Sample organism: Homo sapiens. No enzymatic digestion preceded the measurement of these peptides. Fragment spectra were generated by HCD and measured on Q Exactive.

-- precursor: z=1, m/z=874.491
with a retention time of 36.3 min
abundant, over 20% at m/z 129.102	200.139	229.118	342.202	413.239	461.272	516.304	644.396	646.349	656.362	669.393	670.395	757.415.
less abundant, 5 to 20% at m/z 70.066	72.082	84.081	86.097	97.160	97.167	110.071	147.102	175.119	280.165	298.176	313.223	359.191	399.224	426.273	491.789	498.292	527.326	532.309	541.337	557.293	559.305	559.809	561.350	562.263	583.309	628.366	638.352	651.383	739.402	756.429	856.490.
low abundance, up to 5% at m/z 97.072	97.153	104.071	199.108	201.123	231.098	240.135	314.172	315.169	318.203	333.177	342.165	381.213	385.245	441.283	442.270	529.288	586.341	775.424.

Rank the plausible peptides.
TEKPTVTV
Confidence: 99%

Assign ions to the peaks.
516.304: y5 | 656.362: b6 | 757.415: b7 | 644.396: y6 | 638.352: b6-18 | 298.176: PTV internal | 84.081: imm. K-17 | 399.224: PTVT internal | 426.273: KPTV internal | 72.082: imm. V | 280.165: PTV-18 internal | 557.293: b5 | 739.402: b7-18 | 628.366: a6 | 359.191: b3 | 70.066: imm. P | 498.292: y5-18 | 318.203: y3 | 201.123: y2-18 | 231.098: b2

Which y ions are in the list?
y3, y5 and y6.